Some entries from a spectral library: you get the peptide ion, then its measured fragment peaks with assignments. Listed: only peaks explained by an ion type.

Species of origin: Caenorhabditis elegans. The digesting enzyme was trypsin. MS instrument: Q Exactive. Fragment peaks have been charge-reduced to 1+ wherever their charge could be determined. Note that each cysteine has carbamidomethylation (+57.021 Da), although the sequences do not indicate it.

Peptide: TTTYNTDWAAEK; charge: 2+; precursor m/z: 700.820
147.112 28 y1
159.091 9 immonium W
175.107 53 a2
185.091 53 b2-H2O
203.102 47 b2
258.145 12 y2-H2O
276.155 11 y2
286.139 51 b3-H2O
347.193 31 y3
418.228 19 y4
590.772 5 y10-H2O^2
591.265 5 y10-NH3^2
604.309 38 y5
719.337 23 y6
820.381 40 y7
917.402 6 y8-NH3
934.428 100 y8
1097.494 62 y9
1198.533 65 y10
Confidence: confident, 99%